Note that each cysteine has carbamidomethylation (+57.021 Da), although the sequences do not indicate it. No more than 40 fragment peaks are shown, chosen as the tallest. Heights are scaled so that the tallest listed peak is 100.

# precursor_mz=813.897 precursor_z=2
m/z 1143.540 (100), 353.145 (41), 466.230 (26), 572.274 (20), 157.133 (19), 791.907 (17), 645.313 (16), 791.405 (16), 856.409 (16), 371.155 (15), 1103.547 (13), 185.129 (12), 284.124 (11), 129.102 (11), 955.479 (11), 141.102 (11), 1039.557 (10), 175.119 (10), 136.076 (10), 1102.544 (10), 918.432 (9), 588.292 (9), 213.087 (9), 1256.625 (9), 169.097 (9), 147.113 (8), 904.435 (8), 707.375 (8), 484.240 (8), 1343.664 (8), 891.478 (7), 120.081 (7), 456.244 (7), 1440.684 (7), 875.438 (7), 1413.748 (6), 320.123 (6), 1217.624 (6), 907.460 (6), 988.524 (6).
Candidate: DPASLPQCLGPGCVR [0.90]
Modifications: only the fixed ones; Calculated mass: 1625.7654 Da; Cleavages seen: 8 of 14; Species: Homo sapiens
Peak annotations:
* 141.10 = int. PA-CO
* 169.10 = int. PA
* 175.12 = y1
* 213.09 = b2
* 284.12 = b3
* 353.15 = b4-H2O
* 371.16 = b4
* 456.24 = a5
* 466.23 = b5-H2O
* 484.24 = b5
* 572.27 = y10 2+
* 588.29 = y5
* 645.31 = y6
* 918.43 = y8
* 1143.54 = y10
* 1256.63 = y11
* 1343.66 = y12

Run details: Sample species: Homo sapiens. Conditions of this sample: material: peripheral blood mononuclear cell nuclear extract; treatment: none (nuclear proteome); extract: nuclear extract, FASP digest; method: label-free, SAX fractionation; fraction: SAX pH 11. The protease used was trypsin. Precursor fragmentation: HCD.